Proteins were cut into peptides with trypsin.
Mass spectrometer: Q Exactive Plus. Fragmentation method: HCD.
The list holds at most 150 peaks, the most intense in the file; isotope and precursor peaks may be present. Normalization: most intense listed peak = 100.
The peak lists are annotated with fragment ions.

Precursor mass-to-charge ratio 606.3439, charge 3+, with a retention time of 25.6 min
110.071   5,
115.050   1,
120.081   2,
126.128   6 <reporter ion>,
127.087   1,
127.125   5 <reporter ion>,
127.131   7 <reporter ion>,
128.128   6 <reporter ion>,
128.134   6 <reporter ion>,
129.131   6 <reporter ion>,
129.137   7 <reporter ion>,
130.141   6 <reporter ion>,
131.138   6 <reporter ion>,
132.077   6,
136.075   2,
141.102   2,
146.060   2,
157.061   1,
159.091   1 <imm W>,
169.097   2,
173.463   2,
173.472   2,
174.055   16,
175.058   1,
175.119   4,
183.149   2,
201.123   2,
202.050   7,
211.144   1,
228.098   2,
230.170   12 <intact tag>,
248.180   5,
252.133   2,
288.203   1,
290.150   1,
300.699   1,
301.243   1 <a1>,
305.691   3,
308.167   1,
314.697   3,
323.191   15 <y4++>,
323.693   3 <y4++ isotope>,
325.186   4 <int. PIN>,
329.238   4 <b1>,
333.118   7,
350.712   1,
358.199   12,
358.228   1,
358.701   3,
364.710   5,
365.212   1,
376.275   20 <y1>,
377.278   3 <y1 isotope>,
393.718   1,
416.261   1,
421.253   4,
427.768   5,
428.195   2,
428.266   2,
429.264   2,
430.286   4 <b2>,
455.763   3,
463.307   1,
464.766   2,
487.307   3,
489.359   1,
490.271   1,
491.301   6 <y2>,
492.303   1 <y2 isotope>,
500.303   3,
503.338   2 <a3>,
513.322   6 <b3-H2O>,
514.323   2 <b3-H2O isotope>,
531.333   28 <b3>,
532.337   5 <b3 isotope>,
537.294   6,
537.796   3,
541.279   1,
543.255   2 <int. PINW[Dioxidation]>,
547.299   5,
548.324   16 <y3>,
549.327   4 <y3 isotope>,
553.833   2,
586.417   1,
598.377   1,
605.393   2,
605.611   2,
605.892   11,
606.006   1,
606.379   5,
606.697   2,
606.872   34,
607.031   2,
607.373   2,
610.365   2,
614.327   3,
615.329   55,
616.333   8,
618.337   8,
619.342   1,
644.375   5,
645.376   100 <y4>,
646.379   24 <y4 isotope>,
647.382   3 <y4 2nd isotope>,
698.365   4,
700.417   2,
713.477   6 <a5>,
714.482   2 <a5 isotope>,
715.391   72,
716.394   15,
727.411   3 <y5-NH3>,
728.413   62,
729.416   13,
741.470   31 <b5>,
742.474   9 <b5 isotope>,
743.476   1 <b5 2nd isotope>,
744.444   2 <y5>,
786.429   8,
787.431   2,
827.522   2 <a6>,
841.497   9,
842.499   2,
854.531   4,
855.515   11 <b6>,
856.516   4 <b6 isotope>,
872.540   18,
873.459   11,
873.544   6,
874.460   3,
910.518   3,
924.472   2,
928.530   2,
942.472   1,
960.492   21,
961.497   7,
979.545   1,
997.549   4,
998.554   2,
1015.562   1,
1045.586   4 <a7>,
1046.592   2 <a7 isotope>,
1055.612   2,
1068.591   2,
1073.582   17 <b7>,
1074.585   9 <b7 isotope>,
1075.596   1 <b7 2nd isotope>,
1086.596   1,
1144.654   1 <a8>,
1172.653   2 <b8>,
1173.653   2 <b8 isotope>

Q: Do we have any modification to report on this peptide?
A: Yes. The peptide carries the following: a TMT 6/10/11-plex tag on the N-terminus, dioxidation on W7 and a TMT 6/10/11-plex tag on K12.

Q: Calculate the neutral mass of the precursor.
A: From (m/z − 1.00728) × 3 we get 1816.010 Da.

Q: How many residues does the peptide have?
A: The peptide is 12 residues long.

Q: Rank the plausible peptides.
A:
- [TMT6plex]-VTTPINW[Dioxidation]VPGDK[TMT6plex] - probable

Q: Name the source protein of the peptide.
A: Putative mitochondrial peroxiredoxin prx1 protein (CTHT_0047710, G0SAT5, Chaetomium thermophilum), residues 179 to 190.